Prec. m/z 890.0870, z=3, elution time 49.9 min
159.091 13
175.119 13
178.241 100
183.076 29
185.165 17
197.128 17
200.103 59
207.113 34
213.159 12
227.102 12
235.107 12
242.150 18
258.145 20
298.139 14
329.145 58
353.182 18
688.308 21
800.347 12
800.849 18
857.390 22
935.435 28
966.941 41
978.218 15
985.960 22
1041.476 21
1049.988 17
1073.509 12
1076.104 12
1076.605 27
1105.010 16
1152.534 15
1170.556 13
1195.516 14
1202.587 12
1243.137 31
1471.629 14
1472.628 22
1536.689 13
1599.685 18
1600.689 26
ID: AQELQQTGVLGAFESSFWHM[Oxidation]QEK with an M+1 precursor
P(correct): 20%
Runners-up: AQELQQ[Deamidated]TGVLGAFESSFWHM[Oxidation]QEK (15%)
The 1 Da shift has two readings: isotope or deamidation.
Precursor neutral mass: 2667.239 Da (M+1 peak)
Ions assigned under the best match: imm. W = 159.091; b2-NH3 = 183.076; b2 = 200.103; LGA internal = 242.150; y2-H2O = 258.145; b3 = 329.145; y5 = 688.308; y13 2+ = 800.347; y13 2+ iso1 = 800.849; y19-NH3 2+ = 1105.010; y9 = 1195.516; y11 = 1471.629; y11 iso1 = 1472.628; y13 = 1599.685; y13 iso1 = 1600.689

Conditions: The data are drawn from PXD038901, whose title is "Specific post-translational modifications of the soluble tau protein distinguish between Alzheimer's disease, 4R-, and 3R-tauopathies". Sample source (organism): Homo sapiens. Sample details: material: post mortem brain cortex. Digestion protease: trypsin. Spectra were recorded on Orbitrap Fusion Lumos using HCD fragmentation.